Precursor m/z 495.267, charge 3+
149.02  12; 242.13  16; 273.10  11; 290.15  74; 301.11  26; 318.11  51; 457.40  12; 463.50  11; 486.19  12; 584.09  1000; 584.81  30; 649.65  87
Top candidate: WMPANIWKPNVK
Confidence: 90%
Modified residues: none | Molecular formula: C71H106N18O15S | Theoretical neutral mass: 1482.7806 Da | Share of listed intensity explained: 91% | Observed mass: 1482.779 Da | Order not fixed by the main ion series: P3-A4, N5-K12
Marked peaks:
149.02  12 <?>; 242.13  16 <?>; 273.10  11 <?>; 290.15  74 <a2+>; 301.11  26 <?>; 318.11  51 <b2+>; 457.40  12 <?>; 463.50  11 <?>; 486.19  12 <b4+>; 584.09  1000 <y10++>; 584.81  30 <?>; 649.65  87 <y11++>

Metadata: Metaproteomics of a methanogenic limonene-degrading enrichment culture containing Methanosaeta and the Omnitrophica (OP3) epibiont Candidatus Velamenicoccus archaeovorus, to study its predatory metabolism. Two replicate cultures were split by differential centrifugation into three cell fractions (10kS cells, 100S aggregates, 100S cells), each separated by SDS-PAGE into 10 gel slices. Conditions of this sample: run type: fraction series; organism: Methanosaeta and Candidatus Velamenicoccus archaeovorus (enrichment culture); material: cells; medium: methanogenic medium with limonene as carbon source; fraction: gel slice 10. Proteolytic enzyme: trypsin. The instrument was LTQ Orbitrap Velos, and the fragmentation method was CID. MS2 resolution: low (0.5 m/z tolerance).